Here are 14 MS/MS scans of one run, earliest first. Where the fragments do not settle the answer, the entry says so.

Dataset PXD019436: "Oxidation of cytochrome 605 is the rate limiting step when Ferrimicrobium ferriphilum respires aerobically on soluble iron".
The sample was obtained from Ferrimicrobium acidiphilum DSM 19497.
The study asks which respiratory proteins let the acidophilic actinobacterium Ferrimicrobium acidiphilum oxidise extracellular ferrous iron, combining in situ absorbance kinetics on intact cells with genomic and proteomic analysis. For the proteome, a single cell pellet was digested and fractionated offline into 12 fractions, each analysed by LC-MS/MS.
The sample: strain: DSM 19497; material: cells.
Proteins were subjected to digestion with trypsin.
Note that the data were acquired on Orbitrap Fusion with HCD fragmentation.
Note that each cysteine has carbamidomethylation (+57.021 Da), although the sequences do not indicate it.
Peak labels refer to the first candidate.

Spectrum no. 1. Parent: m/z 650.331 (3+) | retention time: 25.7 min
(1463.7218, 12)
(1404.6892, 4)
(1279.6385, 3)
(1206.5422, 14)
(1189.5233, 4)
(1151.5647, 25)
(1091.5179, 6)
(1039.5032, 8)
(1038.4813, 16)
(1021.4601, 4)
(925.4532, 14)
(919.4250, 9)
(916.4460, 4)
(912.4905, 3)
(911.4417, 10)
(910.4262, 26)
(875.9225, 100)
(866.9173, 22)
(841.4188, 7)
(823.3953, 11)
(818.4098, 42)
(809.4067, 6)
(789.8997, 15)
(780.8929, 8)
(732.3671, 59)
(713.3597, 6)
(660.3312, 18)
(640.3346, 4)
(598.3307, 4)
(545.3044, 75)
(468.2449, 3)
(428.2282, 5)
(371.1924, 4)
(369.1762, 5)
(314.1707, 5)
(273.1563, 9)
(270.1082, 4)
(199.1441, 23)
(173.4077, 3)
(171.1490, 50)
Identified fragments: 545.3044: y5+, 273.1563: y5++, 660.3312: y6+, 823.3953: y7+, 910.4262: y8+, 1038.4813: y9+, 1151.5647: y10+, 640.3346: y11++, 789.8997: y13++, 818.4098: y14++, 875.9225: y15++, 925.4532: y16++, 199.1441: b2+, 314.1707: b3+, 371.1924: b4+, 468.2449: b5+, 1404.6892: b12+, 1021.4601: y9-NH3+, 1463.7218: y12-H2O+, 732.3671: y12-H2O++, 780.8929: y13-H2O++, 809.4067: y14-H2O++, 866.9173: y15-H2O++, 916.4460: y16-H2O++, 171.1490: a2+, 270.1082: int DGP, 369.1762: int VDGP, 428.2282: int PW(+15.99)K
Candidates:
1. VVDGPW(+15.99)KLQSYDPTTAR: 70%
2. other: 30%

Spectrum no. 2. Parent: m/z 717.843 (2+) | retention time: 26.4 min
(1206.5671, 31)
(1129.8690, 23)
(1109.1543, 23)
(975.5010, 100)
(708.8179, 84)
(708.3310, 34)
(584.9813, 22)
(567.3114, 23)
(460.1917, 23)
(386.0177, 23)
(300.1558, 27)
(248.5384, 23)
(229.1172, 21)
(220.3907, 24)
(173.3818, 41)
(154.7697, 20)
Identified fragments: 975.5010: y9+, 1206.5671: y11+, 229.1172: b2+, 300.1558: b3+, 460.1917: b4+
Candidates:
1. VEACPTEAITESK: 80%
2. other: 20%

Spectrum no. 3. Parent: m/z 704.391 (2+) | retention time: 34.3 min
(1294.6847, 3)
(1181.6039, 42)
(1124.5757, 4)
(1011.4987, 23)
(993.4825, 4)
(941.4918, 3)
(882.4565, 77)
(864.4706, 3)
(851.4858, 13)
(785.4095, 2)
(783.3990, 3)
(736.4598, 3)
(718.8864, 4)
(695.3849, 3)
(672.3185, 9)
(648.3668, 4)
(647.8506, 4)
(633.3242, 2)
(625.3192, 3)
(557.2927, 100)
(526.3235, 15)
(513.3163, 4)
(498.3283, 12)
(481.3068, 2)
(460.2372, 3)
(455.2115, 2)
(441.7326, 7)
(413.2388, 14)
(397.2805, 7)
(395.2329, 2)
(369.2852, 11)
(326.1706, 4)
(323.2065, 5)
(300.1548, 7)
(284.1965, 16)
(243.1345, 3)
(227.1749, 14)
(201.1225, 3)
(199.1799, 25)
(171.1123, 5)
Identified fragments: 460.2372: y4+, 557.2927: y5+, 672.3185: y6+, 785.4095: y7+, 882.4565: y8+, 441.7326: y8++, 1011.4987: y9+, 1124.5757: y10+, 1181.6039: y11+, 1294.6847: y12+, 647.8506: y12++, 227.1749: b2+, 284.1965: b3+, 397.2805: b4+, 526.3235: b5+, 736.4598: b7+, 851.4858: b8+, 993.4825: y9-H2O+, 199.1799: a2+, 369.2852: a4+, 498.3283: a5+, 695.3849: p-H2O++, 171.1123: int LG, 243.1345: int LE, 300.1548: int GLE, 323.2065: int PPK, 326.1706: int PID, 413.2388: int LGLE, 455.2115: int EPID, 648.3668: int PIDPPK
Candidates:
1. LLGLEPIDPPKSE: 99%
Modifications: none | Calculated monoisotopic mass: 1406.7657 Da | Intensity explained: 94% | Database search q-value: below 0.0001 | Order not shown by the fragments: P10-E13

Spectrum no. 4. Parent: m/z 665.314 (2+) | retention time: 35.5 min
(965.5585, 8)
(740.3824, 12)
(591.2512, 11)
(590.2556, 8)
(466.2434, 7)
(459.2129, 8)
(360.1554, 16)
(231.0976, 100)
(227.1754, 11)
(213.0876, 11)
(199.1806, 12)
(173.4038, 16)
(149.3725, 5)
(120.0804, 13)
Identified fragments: 231.0976: y2+, 590.2556: y5+, 227.1754: b2+, 740.3824: b7+, 213.0876: y2-H2O+, 360.1554: y3-H2O+, 199.1806: a2+, 120.0804: Imm-F
Candidates:
1. LIEESPAPDFPD: 85%
2. other: 15%
Modifications: none | Calculated monoisotopic mass: 1328.6136 Da | Intensity explained: 77% | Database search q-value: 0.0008 | Order not shown by the fragments: E3-A7, P8-F10, P11-D12

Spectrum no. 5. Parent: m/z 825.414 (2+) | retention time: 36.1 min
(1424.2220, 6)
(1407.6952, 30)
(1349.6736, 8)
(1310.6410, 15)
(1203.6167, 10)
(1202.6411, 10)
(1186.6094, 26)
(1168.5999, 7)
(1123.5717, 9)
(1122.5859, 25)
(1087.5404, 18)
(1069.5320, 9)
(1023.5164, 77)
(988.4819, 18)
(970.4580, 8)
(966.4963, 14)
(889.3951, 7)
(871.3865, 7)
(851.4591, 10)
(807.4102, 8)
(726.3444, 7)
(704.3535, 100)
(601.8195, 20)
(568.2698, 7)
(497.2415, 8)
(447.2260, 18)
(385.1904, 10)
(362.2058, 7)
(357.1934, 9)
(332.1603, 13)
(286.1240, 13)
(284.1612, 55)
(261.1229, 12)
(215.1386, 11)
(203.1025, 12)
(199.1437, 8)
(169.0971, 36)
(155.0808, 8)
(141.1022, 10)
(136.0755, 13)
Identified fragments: 851.4591: y7+, 966.4963: y8+, 1023.5164: y9+, 1122.5859: y10+, 1310.6410: y12+, 1407.6952: y13+, 704.3535: y13++, 215.1386: a2+, 155.0808: int PG, 286.1240: int PGM, 385.1904: int PGMV
Candidates:
1. IEPGMVGDTEFSLVR: 90%
Modifications: none | Calculated monoisotopic mass: 1648.8131 Da | Intensity explained: 45% | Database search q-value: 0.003 | Order not shown by the fragments: I1-E2, G4-M5, T9-R15

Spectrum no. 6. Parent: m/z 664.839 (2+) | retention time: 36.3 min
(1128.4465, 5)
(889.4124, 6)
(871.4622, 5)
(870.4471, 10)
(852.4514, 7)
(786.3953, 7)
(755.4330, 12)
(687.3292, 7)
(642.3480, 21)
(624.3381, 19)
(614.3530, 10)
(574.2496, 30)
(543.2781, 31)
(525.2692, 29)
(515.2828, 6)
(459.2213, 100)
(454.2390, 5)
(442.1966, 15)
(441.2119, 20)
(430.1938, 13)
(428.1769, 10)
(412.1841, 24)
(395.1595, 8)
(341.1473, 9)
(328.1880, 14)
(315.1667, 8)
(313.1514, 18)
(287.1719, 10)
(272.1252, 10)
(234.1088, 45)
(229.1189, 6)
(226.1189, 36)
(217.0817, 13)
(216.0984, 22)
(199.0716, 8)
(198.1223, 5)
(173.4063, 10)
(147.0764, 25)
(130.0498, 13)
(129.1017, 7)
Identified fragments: 147.0764: y1+, 234.1088: y2+, 459.2213: y4+, 574.2496: y5+, 687.3292: y6+, 786.3953: y7+, 216.0984: b3+, 315.1667: b4+, 430.1938: b5+, 543.2781: b6+, 642.3480: b7+, 755.4330: b8+, 870.4471: b9+, 130.0498: y1-NH3+, 217.0817: y2-NH3+, 441.2119: y4-H2O+, 442.1966: y4-NH3+, 412.1841: b5-H2O+, 525.2692: b6-H2O+, 624.3381: b7-H2O+, 852.4514: b9-H2O+, 287.1719: a4+, 515.2828: a6+, 614.3530: a7+, 198.1223: int PQ-CO, 226.1189: int PQ, 229.1189: int DL, 272.1252: int GVD, 313.1514: int PQS, 328.1880: int VDL, 341.1473: int DPQ, 428.1769: int DPQS
Candidates:
1. SAGVDLVLDPQSQ: 99%
Modifications: none | Calculated monoisotopic mass: 1327.6620 Da | Intensity explained: 92% | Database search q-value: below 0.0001 | Order not shown by the fragments: S1-G3, P10-Q11

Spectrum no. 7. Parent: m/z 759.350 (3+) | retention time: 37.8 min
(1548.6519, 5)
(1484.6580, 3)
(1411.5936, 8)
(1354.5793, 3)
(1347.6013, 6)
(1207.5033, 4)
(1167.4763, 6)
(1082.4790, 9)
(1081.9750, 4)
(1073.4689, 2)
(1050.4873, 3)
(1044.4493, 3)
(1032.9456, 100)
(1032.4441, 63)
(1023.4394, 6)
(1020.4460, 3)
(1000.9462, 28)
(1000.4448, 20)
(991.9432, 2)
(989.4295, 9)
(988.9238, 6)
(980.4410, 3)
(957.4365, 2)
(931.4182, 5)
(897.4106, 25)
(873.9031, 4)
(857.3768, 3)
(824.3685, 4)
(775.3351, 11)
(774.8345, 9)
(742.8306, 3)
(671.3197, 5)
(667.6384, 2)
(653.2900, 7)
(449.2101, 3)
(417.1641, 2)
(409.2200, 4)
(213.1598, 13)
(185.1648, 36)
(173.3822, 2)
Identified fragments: 409.2200: y3+, 671.3197: y5+, 897.4106: y7+, 449.2101: y7++, 1044.4493: y8+, 1207.5033: y9+, 1354.5793: y10+, 1411.5936: y11+, 1548.6519: y12+, 774.8345: y12++, 824.3685: y13++, 873.9031: y14++, 931.4182: y15++, 988.9238: y16++, 1032.4441: y17++, 1081.9750: y18++, 213.1598: b2+, 1347.6013: y11-CH4SO+, 1484.6580: y12-CH4SO+, 742.8306: y12-CH4SO++, 1000.4448: y17-CH4SO++, 1023.4394: y17-H2O++, 1073.4689: y18-NH3++, 185.1648: a2+, 417.1641: int VSN(+0.98)D, 775.3351: y12++ isotope, 989.4295: y16++ isotope, 1000.9462: y17-CH4SO++ isotope, 1032.9456: y17++ isotope, 1082.4790: y18++ isotope
Candidates:
1. LVSN(+0.98)DVVHGFYM(+15.99)PEFDFSR: 99%
Modifications: deamidation on N4 and oxidation on M12 | Calculated monoisotopic mass: 2275.0256 Da | Intensity explained: 92% | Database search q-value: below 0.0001 | Order not shown by the fragments: P13-E14, F15-D16, F17-R19

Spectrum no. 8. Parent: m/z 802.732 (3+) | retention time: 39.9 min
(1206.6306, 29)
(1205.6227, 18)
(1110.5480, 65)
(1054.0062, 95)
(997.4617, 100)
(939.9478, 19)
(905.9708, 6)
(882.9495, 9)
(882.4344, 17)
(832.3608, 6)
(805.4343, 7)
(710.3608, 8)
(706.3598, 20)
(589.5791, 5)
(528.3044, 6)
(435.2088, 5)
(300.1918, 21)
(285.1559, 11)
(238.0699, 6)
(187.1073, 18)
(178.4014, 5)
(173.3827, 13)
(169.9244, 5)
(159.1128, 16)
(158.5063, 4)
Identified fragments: 435.2088: y3+, 706.3598: y6+, 805.4343: y7+, 710.3608: y12++, 882.4344: y15++, 939.9478: y16++, 997.4617: y17++, 1054.0062: y18++, 1110.5480: y19++, 187.1073: b2+, 300.1918: b3+, 528.3044: b5+, 159.1128: a2+
Candidates:
1. SVILDDSQETRDQ(+0.98)LVSALMER: 65%
2. SVILDDSQ(+0.98)ETRDQLVSALMER: 20%
3. other: 15%
These differ only in where the modification sits.

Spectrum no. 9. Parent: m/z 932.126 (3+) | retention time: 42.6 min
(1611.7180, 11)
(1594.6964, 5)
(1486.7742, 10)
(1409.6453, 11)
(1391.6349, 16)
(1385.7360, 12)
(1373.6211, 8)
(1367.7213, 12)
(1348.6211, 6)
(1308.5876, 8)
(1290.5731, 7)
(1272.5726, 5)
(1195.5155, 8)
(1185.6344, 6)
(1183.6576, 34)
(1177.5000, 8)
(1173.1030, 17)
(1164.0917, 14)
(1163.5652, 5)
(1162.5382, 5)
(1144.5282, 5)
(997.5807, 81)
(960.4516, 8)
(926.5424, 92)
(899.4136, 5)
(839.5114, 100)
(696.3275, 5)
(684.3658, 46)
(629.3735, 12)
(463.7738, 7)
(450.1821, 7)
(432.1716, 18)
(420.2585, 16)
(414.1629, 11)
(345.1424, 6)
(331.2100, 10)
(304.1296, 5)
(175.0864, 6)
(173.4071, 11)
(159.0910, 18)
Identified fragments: 331.2100: y3+, 629.3735: y6+, 839.5114: y8+, 420.2585: y8++, 926.5424: y9+, 463.7738: y9++, 997.5807: y10+, 1183.6576: y11+, 1385.7360: y12+, 1486.7742: y13+, 1173.1030: y23++, 450.1821: b5+, 1195.5155: b14+, 1308.5876: b15+, 1409.6453: b16+, 1611.7180: b17+, 1367.7213: y12-H2O+, 684.3658: y12-H2O++, 1164.0917: y23-H2O++, 345.1424: b4-H2O+, 432.1716: b5-H2O+, 1177.5000: b14-H2O+, 1290.5731: b15-H2O+, 1391.6349: b16-H2O+, 304.1296: int TW(+15.99), 159.0910: Imm-W
Candidates:
1. SSSTSPSGSATSGTITW(+15.99)WASPIAQVGVR: 40%
2. other: 60%

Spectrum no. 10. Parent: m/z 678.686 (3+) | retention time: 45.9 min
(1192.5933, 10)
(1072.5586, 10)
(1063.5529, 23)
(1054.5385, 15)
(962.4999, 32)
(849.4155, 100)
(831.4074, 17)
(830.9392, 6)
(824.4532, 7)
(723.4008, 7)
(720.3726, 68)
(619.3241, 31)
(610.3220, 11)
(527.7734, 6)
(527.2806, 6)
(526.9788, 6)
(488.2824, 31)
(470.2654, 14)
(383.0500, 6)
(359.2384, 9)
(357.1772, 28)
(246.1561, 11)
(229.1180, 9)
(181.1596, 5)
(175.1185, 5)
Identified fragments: 175.1185: y1+, 246.1561: y2+, 359.2384: y3+, 488.2824: y4+, 619.3241: y5+, 720.3726: y6+, 849.4155: y7+, 962.4999: y8+, 1063.5529: y9+, 1192.5933: y10+, 229.1180: b2+, 357.1772: b3+, 470.2654: b4+, 527.2806: b5+, 1072.5586: b10+, 831.4074: y7-H2O+, 830.9392: y15-NH3++, 610.3220: b6-H2O+, 723.4008: b7-H2O+, 824.4532: b8-H2O+, 1054.5385: b10-H2O+
Candidates:
1. LN(+0.98)QIGTLTETLETMELAR: 90%
Modifications: deamidation on N2 | Calculated monoisotopic mass: 2033.0351 Da | Intensity explained: 95% | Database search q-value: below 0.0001 | Order not shown by the fragments: L1-N2, T6-T8

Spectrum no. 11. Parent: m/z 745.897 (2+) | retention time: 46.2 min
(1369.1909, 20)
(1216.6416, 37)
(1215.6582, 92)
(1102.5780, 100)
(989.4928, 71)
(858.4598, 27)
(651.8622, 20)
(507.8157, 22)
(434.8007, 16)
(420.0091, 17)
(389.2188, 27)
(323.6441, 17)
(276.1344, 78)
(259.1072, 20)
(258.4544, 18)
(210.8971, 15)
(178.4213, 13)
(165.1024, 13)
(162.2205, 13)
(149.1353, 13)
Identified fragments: 858.4598: y6+, 989.4928: y7+, 1102.5780: y8+, 1215.6582: y9+, 276.1344: b2+, 389.2188: b3+, 259.1072: b2-NH3+
Candidates:
1. FQILMYRPLYF: 90%
Modifications: none | Calculated monoisotopic mass: 1489.7792 Da | Intensity explained: 64% | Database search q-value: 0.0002 | Order not shown by the fragments: F1-Q2, Y6-F11

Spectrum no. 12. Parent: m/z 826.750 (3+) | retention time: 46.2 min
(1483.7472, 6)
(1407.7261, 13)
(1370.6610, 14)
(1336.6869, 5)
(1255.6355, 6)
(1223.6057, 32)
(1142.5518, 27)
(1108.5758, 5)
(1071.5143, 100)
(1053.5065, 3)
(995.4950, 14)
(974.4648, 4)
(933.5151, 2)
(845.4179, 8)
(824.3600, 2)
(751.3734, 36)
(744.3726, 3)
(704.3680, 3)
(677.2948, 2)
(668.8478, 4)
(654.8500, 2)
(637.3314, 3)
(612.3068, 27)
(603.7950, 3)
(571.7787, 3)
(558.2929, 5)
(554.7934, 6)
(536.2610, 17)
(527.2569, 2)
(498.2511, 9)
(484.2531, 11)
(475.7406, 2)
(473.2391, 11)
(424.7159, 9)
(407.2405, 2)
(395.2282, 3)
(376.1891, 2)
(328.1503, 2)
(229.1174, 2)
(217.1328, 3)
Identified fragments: 395.2282: y3+, 558.2929: y4+, 744.3726: y5+, 845.4179: y6+, 974.4648: y7+, 1071.5143: y8+, 536.2610: y8++, 1142.5518: y9+, 571.7787: y9++, 1255.6355: y10+, 1370.6610: y11+, 1483.7472: y12+, 407.2405: b4+, 637.3314: b6+, 751.3734: b7+, 376.1891: b7++, 424.7159: b8++, 995.4950: b9+, 498.2511: b9++, 1108.5758: b10+, 554.7934: b10++, 1223.6057: b11+, 612.3068: b11++, 1336.6869: b12+, 668.8478: b12++, 1407.7261: b13+, 704.3680: b13++, 1053.5065: y8-H2O+, 527.2569: y8-H2O++, 603.7950: b11-NH3++, 229.1174: int LD, 328.1503: int PET, 473.2391: int PFLD, 677.2948: int PETWY, 824.3600: int PETWYF
Candidates:
1. LHGVTQ(+0.98)NPFLDLAPETWYFTK: 90%
2. LHGVTQN(+0.98)PFLDLAPETWYFTK: 5%
These differ only in where the modification sits.
Modifications: deamidation on Q6 | Calculated monoisotopic mass: 2477.2267 Da | Intensity explained: 95% | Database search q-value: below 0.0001 | Order not shown by the fragments: L1-V4, T5-Q6, F19-K21

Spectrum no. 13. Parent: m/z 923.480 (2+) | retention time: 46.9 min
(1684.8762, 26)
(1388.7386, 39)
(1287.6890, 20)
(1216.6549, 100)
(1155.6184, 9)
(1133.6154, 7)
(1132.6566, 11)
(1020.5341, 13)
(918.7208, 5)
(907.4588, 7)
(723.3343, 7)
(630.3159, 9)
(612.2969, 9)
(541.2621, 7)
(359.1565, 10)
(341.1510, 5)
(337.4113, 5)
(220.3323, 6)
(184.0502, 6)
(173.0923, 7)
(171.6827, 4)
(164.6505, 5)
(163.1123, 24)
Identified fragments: 723.3343: y6+, 907.4588: y8+, 1020.5341: y9+, 1216.6549: y11+, 1287.6890: y12+, 1388.7386: y13+, 173.0923: b2+, 359.1565: b4+, 630.3159: b7+, 341.1510: b4-H2O+, 541.2621: b6-H2O+, 612.2969: b7-H2O+
Candidates:
1. TAADVTAPVLLAAW(+31.99)AMGR: 30%
2. TAADVTAPVLLAAWAM(+31.99)GR: 5%
3. other: 65%
These differ only in where the modification sits.

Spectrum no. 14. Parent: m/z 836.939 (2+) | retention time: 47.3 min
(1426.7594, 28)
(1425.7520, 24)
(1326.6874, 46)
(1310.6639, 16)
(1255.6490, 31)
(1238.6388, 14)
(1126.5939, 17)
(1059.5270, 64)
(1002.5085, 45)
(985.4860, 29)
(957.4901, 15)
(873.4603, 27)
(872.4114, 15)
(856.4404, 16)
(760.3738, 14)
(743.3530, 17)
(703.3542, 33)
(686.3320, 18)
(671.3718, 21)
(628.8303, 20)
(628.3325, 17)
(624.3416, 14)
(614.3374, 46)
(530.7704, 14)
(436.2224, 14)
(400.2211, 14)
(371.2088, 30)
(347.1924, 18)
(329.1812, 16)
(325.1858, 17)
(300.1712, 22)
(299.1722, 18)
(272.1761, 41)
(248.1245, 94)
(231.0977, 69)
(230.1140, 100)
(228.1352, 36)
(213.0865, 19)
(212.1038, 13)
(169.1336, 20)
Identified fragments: 248.1245: y2+, 347.1924: y3+, 671.3718: y7+, 300.1712: b2+, 371.2088: b3+, 703.3542: b6+, 760.3738: b7+, 873.4603: b8+, 1002.5085: b9+, 1059.5270: b10+, 1255.6490: b12+, 1326.6874: b13+, 1425.7520: b14+, 230.1140: y2-H2O+, 231.0977: y2-NH3+, 329.1812: y3-H2O+, 400.2211: y4-H2O+, 686.3320: b6-NH3+, 743.3530: b7-NH3+, 856.4404: b8-NH3+, 985.4860: b9-NH3+, 272.1761: a2+, 228.1352: int VQ, 299.1722: int AVQ, 325.1858: int GPVA, 1426.7594: b14+ isotope
Candidates:
1. WIAFNAGLEGPVAVQT: 99%
Modifications: none | Calculated monoisotopic mass: 1671.8621 Da | Intensity explained: 78% | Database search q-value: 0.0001 | Order not shown by the fragments: W1-I2, F4-A6, P11-V12, Q15-T16